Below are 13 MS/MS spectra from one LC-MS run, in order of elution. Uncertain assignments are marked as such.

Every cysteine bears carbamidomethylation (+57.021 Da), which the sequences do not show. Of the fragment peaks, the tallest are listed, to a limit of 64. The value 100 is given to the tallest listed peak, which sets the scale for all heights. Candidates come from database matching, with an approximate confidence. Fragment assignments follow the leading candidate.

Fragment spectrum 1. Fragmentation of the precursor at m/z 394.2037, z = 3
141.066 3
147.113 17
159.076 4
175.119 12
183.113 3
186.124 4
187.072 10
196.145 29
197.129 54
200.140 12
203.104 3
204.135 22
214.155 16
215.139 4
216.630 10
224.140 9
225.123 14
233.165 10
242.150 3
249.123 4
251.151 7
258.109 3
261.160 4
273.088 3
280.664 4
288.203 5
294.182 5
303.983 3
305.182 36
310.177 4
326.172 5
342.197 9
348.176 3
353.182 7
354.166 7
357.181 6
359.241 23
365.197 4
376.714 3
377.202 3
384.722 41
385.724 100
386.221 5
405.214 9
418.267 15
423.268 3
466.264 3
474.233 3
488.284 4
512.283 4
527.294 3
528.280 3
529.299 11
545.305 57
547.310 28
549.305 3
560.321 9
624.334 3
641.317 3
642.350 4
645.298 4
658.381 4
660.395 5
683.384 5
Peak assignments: 147.113 -> y1; 294.182 -> y2; 474.233 -> b4; 645.298 -> b6; 405.214 -> y3-H2O
Suggested sequence: TRSENGLEFK, 0.90
Formula: C50H81N15O18
Share of listed intensity explained: 5%
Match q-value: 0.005

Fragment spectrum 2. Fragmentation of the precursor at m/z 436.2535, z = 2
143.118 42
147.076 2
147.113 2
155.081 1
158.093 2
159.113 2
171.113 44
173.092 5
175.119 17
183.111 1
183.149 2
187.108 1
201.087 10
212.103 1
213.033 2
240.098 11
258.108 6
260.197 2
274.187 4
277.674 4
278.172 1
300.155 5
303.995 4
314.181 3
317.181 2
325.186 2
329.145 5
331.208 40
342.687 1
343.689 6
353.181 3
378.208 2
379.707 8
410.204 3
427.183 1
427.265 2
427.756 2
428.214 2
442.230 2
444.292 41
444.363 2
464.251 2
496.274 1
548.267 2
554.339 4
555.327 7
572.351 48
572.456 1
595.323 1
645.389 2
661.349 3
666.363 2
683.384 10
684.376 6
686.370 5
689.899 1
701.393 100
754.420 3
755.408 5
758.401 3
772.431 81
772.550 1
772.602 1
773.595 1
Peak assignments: 175.119 -> y1; 274.187 -> y2; 331.208 -> y3; 444.292 -> y4; 572.351 -> y5; 701.393 -> y6; 772.431 -> y7; 171.113 -> b2; 300.155 -> b3; 428.214 -> b4; 158.093 -> y1-NH3; 314.181 -> y3-NH3; 427.265 -> y4-NH3; 555.327 -> y5-NH3; 683.384 -> y6-H2O; 342.687 -> y6-NH3 2+; 754.420 -> y7-H2O; 755.408 -> y7-NH3; 378.208 -> y7-NH3 2+; 410.204 -> b4-H2O; 143.118 -> a2; 173.092 -> int AE-CO; 201.087 -> int AE; 240.098 -> int EQ-H2O; 258.108 -> int EQ; 329.145 -> int AEQ; 442.230 -> int AEQL
Suggested sequence: VAEQLGVR, 0.99
Formula: C37H66N12O12
Share of listed intensity explained: 85%
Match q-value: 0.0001

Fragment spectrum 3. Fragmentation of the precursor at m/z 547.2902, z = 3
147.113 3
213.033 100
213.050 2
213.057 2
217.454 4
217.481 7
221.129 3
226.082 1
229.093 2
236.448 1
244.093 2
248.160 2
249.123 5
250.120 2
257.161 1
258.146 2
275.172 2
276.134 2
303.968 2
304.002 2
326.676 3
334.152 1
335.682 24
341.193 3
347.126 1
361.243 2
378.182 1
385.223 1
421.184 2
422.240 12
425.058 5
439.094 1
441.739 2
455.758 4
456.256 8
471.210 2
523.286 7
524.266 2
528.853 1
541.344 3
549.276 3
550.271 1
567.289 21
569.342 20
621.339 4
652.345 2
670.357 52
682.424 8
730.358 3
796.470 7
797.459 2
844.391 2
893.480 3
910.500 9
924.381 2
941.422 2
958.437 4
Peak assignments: 147.113 -> y1; 341.193 -> y3; 567.289 -> y5; 730.358 -> y6; 844.391 -> y7; 958.437 -> y8; 385.223 -> b3; 456.256 -> b4; 569.342 -> b5; 682.424 -> b6; 796.470 -> b7; 910.500 -> b8; 455.758 -> b8 2+; 549.276 -> y5-H2O; 941.422 -> y8-NH3; 471.210 -> y8-NH3 2+; 893.480 -> b8-NH3; 541.344 -> a5; 421.184 -> int PEGH
Suggested sequence: RVEAIINNYPEGHK, 0.99
Formula: C72H114N22O22
Share of listed intensity explained: 28%
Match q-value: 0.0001

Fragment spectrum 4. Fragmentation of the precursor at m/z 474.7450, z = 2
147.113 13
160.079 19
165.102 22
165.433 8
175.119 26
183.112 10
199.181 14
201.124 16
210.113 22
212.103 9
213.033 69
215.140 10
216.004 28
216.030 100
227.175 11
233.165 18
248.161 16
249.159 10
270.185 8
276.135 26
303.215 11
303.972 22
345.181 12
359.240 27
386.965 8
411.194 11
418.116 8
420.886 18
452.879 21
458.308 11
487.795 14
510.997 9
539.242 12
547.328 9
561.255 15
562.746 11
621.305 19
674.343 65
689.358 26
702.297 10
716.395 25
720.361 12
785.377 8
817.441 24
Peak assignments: 175.119 -> y1; 359.240 -> y3; 458.308 -> y4; 716.395 -> y6; 817.441 -> y7
Suggested sequence: MTEEVALR, 0.90
Formula: C39H69N11O14S
Share of listed intensity explained: 13%
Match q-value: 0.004

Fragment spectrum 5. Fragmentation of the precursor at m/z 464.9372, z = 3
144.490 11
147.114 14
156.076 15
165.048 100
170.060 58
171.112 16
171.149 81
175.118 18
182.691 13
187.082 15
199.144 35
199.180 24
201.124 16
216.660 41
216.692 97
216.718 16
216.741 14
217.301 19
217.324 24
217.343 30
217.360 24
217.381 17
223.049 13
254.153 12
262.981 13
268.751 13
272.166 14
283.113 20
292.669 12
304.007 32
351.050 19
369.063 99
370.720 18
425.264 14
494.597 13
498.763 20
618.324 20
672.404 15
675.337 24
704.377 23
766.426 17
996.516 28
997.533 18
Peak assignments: 175.118 -> y1; 425.264 -> y3; 766.426 -> y6; 996.516 -> y8; 498.763 -> y8 2+; 199.144 -> b2; 171.149 -> a2
Suggested sequence: VVVVTENNIIHR, 0.90
Formula: C61H105N19O18
Share of listed intensity explained: 18%
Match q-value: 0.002

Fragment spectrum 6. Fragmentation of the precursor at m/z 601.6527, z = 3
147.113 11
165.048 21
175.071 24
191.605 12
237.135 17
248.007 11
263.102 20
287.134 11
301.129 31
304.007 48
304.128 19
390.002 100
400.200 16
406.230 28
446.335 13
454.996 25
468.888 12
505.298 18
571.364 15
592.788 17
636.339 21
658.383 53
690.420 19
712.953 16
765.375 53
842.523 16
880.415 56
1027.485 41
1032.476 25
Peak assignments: 147.113 -> y1; 571.364 -> y5; 658.383 -> y6; 842.523 -> y8; 301.129 -> b2; 400.200 -> b3; 1032.476 -> b9; 287.134 -> int SAQ
Suggested sequence: YHVSETPFAISAQKPK, 0.90
Formula: C83H127N21O24
Share of listed intensity explained: 23%
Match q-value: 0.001

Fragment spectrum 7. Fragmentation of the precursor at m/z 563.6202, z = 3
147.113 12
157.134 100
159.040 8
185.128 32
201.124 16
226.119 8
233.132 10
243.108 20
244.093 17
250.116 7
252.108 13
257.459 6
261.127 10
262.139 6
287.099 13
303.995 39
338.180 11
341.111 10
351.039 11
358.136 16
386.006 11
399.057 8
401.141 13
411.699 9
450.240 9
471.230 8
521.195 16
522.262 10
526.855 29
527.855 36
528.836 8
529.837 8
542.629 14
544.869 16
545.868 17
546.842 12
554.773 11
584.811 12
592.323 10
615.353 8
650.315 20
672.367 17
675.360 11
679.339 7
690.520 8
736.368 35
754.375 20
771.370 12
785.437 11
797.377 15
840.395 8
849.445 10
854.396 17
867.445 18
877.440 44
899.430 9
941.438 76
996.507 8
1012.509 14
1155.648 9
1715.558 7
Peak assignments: 147.113 -> y1; 679.339 -> y6; 736.368 -> y7; 849.445 -> y8; 252.108 -> b3; 592.323 -> b6; 840.395 -> b8; 672.367 -> y7-CH4SO; 675.360 -> b7-H2O; 338.180 -> b7-H2O 2+; 411.699 -> b8-H2O 2+
Suggested sequence: GGHINLTM[Oxidation]LGAM[Oxidation]QVSK, 0.90
Formula: C70H121N21O23S2
Share of listed intensity explained: 14%
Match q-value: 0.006

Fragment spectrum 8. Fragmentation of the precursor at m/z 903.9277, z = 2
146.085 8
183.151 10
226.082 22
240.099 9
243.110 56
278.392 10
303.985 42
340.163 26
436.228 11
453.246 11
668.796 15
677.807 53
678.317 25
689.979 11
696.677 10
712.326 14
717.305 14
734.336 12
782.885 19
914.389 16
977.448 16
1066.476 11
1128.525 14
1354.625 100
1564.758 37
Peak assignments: 712.326 -> y6; 914.389 -> y8; 1128.525 -> y10; 1354.625 -> y12; 677.807 -> y12 2+; 1564.758 -> y14; 782.885 -> y14 2+; 243.110 -> b2; 340.163 -> b3; 453.246 -> b4; 668.796 -> y12-H2O 2+; 226.082 -> b2-NH3
Suggested sequence: NQPLPETLSDGESYTR, 0.90
Formula: C76H119N21O30
Share of listed intensity explained: 67%
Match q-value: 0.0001

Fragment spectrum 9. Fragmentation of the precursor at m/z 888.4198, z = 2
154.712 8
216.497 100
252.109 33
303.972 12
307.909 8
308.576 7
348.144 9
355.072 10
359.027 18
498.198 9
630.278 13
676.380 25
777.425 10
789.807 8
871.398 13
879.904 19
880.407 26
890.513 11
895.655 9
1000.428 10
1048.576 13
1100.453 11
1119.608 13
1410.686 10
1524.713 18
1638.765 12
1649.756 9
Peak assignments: 676.380 -> y6; 777.425 -> y7; 890.513 -> y8; 1048.576 -> y10; 1119.608 -> y11; 1410.686 -> y13; 1524.713 -> y14; 1638.765 -> y15; 252.109 -> b2; 1100.453 -> b10; 348.144 -> b3-H2O; 879.904 -> precursor-NH3 2+; 880.407 -> precursor-NH3 2+ iso1
Suggested sequence: HNNCMASALTPAIYGR, 0.99
Formula: C74H118N24O23S2
Share of listed intensity explained: 47%
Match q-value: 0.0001

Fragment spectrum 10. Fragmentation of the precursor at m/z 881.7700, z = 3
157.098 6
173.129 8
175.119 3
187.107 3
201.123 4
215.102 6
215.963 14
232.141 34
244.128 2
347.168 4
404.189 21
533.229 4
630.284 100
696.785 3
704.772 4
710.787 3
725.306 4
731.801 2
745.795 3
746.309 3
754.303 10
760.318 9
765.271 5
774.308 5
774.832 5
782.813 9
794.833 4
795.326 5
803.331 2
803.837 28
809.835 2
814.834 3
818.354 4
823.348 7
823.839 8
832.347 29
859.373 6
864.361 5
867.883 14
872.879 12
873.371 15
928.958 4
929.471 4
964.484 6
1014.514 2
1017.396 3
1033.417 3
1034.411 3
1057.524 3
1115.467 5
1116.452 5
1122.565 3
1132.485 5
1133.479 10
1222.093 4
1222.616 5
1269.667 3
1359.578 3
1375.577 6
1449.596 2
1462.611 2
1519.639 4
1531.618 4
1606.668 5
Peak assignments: 1269.667 -> y11; 928.958 -> y17 2+; 964.484 -> y18 2+; 1057.524 -> y20 2+; 1222.093 -> y23 2+; 201.123 -> b2; 187.107 -> y2-NH3; 173.129 -> a2
Suggested sequence: SIAEESVAGSGEEKPEEEVQLIQGK, 0.60; alternatively something unlisted, 0.40

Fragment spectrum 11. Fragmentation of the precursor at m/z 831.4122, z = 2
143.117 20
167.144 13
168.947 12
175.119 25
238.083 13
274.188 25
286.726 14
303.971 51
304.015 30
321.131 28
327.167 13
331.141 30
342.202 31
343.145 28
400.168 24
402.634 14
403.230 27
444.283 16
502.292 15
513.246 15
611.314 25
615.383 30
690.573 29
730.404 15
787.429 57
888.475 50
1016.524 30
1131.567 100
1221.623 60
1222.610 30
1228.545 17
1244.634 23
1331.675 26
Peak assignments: 175.119 -> y1; 274.188 -> y2; 403.230 -> y3; 502.292 -> y4; 615.383 -> y5; 730.404 -> y6; 787.429 -> y7; 888.475 -> y8; 1016.524 -> y9; 1131.567 -> y10; 1244.634 -> y11; 1331.675 -> y12; 331.141 -> b3; 400.168 -> b4-H2O; 513.246 -> b5-H2O; 143.117 -> a2; 342.202 -> int LVE
Suggested sequence: AVCSIDQTGDLVEVR, 0.99
Formula: C68H116N20O26S
Share of listed intensity explained: 58%
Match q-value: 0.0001

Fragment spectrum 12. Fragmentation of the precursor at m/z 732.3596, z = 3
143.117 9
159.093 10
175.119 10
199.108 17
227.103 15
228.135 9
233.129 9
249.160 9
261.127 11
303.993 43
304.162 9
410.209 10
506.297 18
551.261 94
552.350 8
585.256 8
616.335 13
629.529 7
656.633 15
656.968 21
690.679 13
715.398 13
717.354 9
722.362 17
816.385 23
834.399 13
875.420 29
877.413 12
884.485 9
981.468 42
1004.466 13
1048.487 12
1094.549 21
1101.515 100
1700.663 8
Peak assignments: 175.119 -> y1; 304.162 -> y2; 717.354 -> y6; 875.420 -> y8; 1004.466 -> y9; 1101.515 -> y10; 551.261 -> y10 2+; 228.135 -> b3; 834.399 -> b8; 981.468 -> b9; 1094.549 -> b10; 816.385 -> b8-H2O; 143.117 -> a2; 199.108 -> int PE-CO; 227.103 -> int PE
Suggested sequence: AVGKDDFTFIPEGTNGIEER, 0.90
Formula: C96H147N25O34
Share of listed intensity explained: 61%
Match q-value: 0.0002

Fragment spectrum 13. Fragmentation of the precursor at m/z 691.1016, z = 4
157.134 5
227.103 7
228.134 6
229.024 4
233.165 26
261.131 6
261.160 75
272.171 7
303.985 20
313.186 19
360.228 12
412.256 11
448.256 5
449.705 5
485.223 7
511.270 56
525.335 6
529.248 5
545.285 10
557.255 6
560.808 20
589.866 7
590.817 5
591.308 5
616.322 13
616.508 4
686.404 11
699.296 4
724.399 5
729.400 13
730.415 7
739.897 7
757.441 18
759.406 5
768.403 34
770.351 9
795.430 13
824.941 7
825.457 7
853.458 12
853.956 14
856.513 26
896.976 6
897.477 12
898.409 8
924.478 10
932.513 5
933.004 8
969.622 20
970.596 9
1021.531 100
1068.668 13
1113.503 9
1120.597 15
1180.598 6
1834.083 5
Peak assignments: 272.171 -> y2; 545.285 -> y4; 616.322 -> y5; 729.400 -> y6; 590.817 -> y10 2+; 739.897 -> y13 2+; 768.403 -> y14 2+; 824.941 -> y15 2+; 853.458 -> y16 2+; 896.976 -> y17 2+; 932.513 -> y18 2+; 770.351 -> b7; 898.409 -> b8; 449.705 -> b8 2+; 485.223 -> b9 2+; 1113.503 -> b11; 557.255 -> b11 2+; 759.406 -> y14-H2O 2+; 228.134 -> int GLG; 412.256 -> int LVQA; 853.956 -> y16 2+ iso1; 897.477 -> y17 2+ iso1
Suggested sequence: DAM[Oxidation]SHLVQASGLGGLQHNTVLASWPR, 0.90
Formula: C119H189N37O37S
Share of listed intensity explained: 27%
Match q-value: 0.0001

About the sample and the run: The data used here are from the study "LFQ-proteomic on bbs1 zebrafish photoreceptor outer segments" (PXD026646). Species: Danio rerio. The sample: material: photoreceptor outer segments (retina); genotype: bbs1 knockout; time: adult, 5 months; extract: sucrose gradient enriched outer segments. The proteins had been digested by trypsin. Precursors were fragmented using HCD; instrument: Q Exactive HF.